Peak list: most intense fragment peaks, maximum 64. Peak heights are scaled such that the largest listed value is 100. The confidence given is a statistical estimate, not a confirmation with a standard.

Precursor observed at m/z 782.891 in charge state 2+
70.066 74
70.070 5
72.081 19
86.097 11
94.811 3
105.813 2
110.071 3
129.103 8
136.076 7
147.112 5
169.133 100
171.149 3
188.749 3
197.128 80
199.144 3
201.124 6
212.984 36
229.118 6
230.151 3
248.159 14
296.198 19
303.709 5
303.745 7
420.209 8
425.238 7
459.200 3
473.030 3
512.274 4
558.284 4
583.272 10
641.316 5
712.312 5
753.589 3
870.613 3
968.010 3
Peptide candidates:
1. PVVESELVEYGDTK	0.99
Formula: C69H109N15O26 | Monoisotopic mass: 1563.7668 Da | Matched intensity: 83% | Bonds covered: 10 of 13 | Taxon: Fructobacillus tropaeoli | Measured neutral mass: 1563.767 Da
Labelled peaks: 70.066 = immonium P, 72.081 = immonium V, 86.097 = immonium L/I, 129.103 = y1-H2O, 136.076 = immonium Y, 147.112 = y1, 169.133 = a2, 171.149 = internal VV-CO, 197.128 = b2, 199.144 = internal VV, 201.124 = internal VE-CO, 229.118 = internal VE, 230.151 = y2-H2O, 248.159 = y2, 296.198 = b3, 420.209 = y4, 425.238 = b4, 512.274 = b5, 583.272 = y5, 641.316 = b6, 712.312 = y6

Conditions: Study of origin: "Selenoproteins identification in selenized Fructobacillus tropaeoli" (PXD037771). Species sampled: Fructobacillus tropaeoli. Digestion protease: trypsin. Mass spectrometer Q Exactive HF, fragmentation HCD.